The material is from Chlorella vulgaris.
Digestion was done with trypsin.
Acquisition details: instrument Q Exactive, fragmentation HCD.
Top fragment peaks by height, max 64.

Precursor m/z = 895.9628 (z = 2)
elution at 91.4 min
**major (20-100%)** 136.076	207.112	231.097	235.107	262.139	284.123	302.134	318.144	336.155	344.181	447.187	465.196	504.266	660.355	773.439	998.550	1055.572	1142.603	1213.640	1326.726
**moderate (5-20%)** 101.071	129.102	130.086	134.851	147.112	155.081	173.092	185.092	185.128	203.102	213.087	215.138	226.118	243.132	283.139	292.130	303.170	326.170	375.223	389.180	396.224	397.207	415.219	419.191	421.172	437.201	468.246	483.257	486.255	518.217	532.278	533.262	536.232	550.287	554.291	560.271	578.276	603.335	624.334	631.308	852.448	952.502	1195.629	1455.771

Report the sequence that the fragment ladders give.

Precursor m/z 895.9628 at 2+ works out to 1789.911 Da neutral mass.

y series, C-terminal residue first, counted from water plus a proton (19.018):
y1 147.112: +128.094 = K
y2 262.139: +115.027 = D
y3 375.223: +113.084 = L/I
y4 504.266: +129.043 = E
y5 603.335: +99.069 = V
y6 660.355: +57.020 = G
y7 773.439: +113.084 = L/I
y9 998.550: +225.111 = maybe P + Q; order not shown
y10 1055.572: +57.022 = G
y11 1142.603: +87.031 = S
y12 1213.640: +71.037 = A
y13 1326.726: +113.086 = L/I
y14 1455.771: +129.045 = E
MH+ exceeds the last y ion by 335.15, corresponding to residues left unassigned

The b-ion series, read from the N-terminus, with a start of 1.007 (one proton):
b2 235.107: +234.100 = maybe A + Y, or F + S, or H + P; order not shown
b3 336.155: +101.048 = T
b4 465.196: +129.041 = E
b5 578.276: +113.080 = L/I

Sequence with mass gaps: (234.100 Da)TELASG(225.111 Da)LGVELDK. L stands for leucine or isoleucine, which have the same mass.

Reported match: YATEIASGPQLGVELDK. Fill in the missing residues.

YA accounts for the 234.100 gap (calc. 234.100).
PQ accounts for the 225.111 gap (calc. 225.111).
Whole peptide: calculated 1789.910 Da, measured 1789.911.

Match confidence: very strong, 99%
Fragment ions: 147.11 y(1), 262.14 y(2), 375.22 y(3), 504.27 y(4), 603.34 y(5), 660.36 y(6), 773.44 y(7), 998.55 y(9), 1055.57 y(10), 1142.60 y(11), 1213.64 y(12), 1326.73 y(13), 1455.77 y(14), 235.11 b(2), 336.16 b(3), 465.20 b(4), 578.28 b(5), 129.10 y(1)-H2O, 130.09 y(1)-NH3, 486.26 y(4)-H2O, 1195.63 y(12)-H2O, 318.14 b(3)-H2O, 447.19 b(4)-H2O, 560.27 b(5)-H2O, 631.31 b(6)-H2O, 207.11 a(2), 437.20 a(4), 550.29 a(5), 155.08 int GP, 173.09 int AT, 185.13 int IA, 203.10 int TE-CO, 213.09 int TE-H2O, 215.14 int EI-CO, 226.12 int PQ, 231.10 int TE, 243.13 int EI, 283.14 int GPQ, 284.12 int ATE-H2O, 302.13 int ATE, 326.17 int TEI-H2O, 344.18 int TEI, 396.22 int GPQL, 415.22 int ATEI, 624.33 int PQLGVE, 101.07 immonium Q, 136.08 immonium Y